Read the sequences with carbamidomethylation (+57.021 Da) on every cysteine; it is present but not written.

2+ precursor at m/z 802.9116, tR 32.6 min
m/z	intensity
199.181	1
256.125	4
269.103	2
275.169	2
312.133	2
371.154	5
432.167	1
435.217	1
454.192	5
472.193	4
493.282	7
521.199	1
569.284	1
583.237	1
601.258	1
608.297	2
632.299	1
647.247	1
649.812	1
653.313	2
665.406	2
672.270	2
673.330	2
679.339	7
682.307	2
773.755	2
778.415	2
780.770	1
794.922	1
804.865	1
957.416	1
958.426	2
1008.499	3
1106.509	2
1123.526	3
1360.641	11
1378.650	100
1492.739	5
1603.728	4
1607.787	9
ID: ILPGTDTEVAN[Deamidated]AFQK
How sure: very high, 98%
Modifications: deamidation on N11
Molecular formula: C71H113N17O25
Share of listed intensity explained: 69%
Taxon: Caulobacter vibrioides
Measured neutral mass: 1603.809 Da
Stretches of unproven order: P3-T5, T7-E8, A12-F13, Q14-K15
Annotated peaks: 275.169 [y2], 493.282 [y4], 608.297 [y5], 679.339 [y6], 778.415 [y7], 1008.499 [y9], 1123.526 [y10], 1378.650 [y13], 1106.509 [y10-NH3], 632.299 [y12-H2O++], 1360.641 [y13-H2O], 199.181 [a2], 371.154 [int. PGTD]

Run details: The origin of the sample is Caulobacter vibrioides NA1000. Recorded for this sample: strain: NA1000; material: whole cells. The proteins underwent trypsin digestion. Acquisition was done on timsTOF Pro.